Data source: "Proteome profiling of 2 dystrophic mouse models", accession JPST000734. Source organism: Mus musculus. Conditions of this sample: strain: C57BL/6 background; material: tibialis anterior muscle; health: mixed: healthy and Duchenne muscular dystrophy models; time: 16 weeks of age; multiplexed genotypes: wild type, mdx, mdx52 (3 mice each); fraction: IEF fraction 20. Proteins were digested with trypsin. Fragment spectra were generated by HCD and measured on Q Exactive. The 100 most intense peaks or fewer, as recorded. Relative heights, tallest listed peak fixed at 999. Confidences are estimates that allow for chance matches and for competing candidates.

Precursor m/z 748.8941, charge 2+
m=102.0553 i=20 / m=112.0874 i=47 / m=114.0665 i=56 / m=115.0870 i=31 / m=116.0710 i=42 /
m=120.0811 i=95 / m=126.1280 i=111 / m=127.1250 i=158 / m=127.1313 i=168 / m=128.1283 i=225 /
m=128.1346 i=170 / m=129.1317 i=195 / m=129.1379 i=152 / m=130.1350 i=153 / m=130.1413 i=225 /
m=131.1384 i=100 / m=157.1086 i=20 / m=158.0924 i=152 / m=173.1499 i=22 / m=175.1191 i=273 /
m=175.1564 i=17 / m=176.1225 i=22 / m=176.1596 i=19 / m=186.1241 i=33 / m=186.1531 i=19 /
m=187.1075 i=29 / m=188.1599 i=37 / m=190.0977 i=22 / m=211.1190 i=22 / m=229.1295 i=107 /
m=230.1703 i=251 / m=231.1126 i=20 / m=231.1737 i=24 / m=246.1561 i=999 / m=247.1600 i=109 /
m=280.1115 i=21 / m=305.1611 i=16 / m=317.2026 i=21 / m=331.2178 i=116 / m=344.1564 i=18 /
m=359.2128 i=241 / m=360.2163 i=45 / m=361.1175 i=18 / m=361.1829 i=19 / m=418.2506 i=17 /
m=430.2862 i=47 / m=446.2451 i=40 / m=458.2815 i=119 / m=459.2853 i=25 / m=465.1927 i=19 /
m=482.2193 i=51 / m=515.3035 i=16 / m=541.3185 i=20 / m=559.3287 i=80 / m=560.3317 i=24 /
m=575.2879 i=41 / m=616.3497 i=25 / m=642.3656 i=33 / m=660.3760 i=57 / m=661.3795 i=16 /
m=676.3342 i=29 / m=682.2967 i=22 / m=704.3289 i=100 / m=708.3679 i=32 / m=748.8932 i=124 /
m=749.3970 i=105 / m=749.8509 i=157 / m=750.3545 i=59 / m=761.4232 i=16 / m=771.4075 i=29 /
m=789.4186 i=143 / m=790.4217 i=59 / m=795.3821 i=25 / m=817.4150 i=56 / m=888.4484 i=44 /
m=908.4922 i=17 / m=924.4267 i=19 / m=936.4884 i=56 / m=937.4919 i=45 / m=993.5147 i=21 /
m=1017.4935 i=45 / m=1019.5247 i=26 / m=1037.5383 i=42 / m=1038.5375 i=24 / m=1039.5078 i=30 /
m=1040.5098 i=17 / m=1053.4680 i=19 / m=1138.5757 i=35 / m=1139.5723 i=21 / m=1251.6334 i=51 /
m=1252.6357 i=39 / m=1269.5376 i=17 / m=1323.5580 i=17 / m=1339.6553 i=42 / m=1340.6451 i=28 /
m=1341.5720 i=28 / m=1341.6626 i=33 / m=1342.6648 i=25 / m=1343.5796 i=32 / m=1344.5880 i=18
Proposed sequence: [+229.1629]-EVTTEFTVDAR (99%)
Mods: a TMT 6/10/11-plex tag on the N-terminus | Molecular formula: C62[13C]4H106N15[15N]O23 | Backbone bonds with an ion: 10 of 10
Marked peaks:
175.1191	y1
246.1561	y2
361.1829	y3
708.3679	y6
1039.5078	y9
1138.5757	y10
359.2128	b1
458.2815	b2
559.3287	b3
660.3760	b4
789.4186	b5
936.4884	b6
1037.5383	b7
1251.6334	b9
157.1086	y1-H2O
158.0924	y1-NH3
229.1295	y2-NH3
344.1564	y3-NH3
541.3185	b3-H2O
642.3656	b4-H2O
771.4075	b5-H2O
1019.5247	b7-H2O
331.2178	a1
430.2862	a2
761.4232	a5
908.4922	a6
748.8932	precursor(2+)
102.0553	imm E
112.0874	imm R-NH3
120.0811	imm F
230.1703	cleaved tag
126.1280	reporter
127.1250	reporter
127.1313	reporter
128.1283	reporter
128.1346	reporter
129.1317	reporter
129.1379	reporter
130.1350	reporter
130.1413	reporter
131.1384	reporter
176.1225	y1 iso1
231.1737	cleaved tag iso1
247.1600	y2 iso1
360.2163	b1 iso1
459.2853	b2 iso1
560.3317	b3 iso1
661.3795	b4 iso1
749.3970	precursor(2+) iso1
790.4217	b5 iso1
937.4919	b6 iso1
1038.5375	b7 iso1
1040.5098	y9 iso1
1139.5723	y10 iso1
1252.6357	b9 iso1
Likely also present: [+229.1629]-SEEELAEC[+57.0215]FR, 2+, precursor 749.86. Ions: b2 446.2451, y3 482.2193, b3 575.2879, y5 682.2967, b4 704.3289, y6 795.3821, b5 817.4150, b6 888.4484, y7 924.4267, b7 1017.4935, y8 1053.4680